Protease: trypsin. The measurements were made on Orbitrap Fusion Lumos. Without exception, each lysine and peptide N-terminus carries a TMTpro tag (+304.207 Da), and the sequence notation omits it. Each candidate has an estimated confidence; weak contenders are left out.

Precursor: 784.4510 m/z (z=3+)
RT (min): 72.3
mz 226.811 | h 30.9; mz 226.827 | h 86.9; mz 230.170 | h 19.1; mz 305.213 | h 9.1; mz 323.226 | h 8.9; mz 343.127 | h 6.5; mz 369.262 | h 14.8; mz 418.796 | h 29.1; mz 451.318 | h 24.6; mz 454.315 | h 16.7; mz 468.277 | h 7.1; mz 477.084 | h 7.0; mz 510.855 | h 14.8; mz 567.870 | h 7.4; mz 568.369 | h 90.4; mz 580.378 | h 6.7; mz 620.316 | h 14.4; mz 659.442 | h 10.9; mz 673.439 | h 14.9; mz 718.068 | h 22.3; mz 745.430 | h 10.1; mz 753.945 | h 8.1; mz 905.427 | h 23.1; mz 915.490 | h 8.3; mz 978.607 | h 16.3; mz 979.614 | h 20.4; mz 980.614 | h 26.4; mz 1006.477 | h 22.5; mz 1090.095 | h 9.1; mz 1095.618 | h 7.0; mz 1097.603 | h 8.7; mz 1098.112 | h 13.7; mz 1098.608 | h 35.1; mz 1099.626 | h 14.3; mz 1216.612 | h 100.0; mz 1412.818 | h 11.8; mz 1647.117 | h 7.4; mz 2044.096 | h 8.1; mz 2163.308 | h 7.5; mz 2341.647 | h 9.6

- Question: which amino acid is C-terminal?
  R, that is, arginine.

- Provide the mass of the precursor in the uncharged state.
  Applying (m/z − 1.00728) × 3 yields 2350.331 Da.

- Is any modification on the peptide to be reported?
  No.

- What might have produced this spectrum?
  KVALDPLTGPMPYQGR
Assignment confidence: 99%

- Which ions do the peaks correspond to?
  305.21 -> tag ion | 369.26 -> b_1²⁺ | 418.80 -> b_2²⁺ | 454.32 -> b_3²⁺ | 510.86 -> b_4²⁺ | 568.37 -> b_5²⁺ | 620.32 -> y_5 | 673.44 -> b_7²⁺ | 905.43 -> y_8 | 1006.48 -> y_9 | 1216.61 -> y_11

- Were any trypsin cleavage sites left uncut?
  Yes: after K1 (1 in all).

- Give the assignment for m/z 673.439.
  The ion observed at m/z 673.439 is b_7²⁺. It represents the first 7 residues (KVALDPL), charge 2+.

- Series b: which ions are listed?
  b1, b2, b3, b4, b5 and b7.

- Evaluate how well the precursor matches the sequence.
  Error in ppm: -0.7 (calculated m/z 784.4515).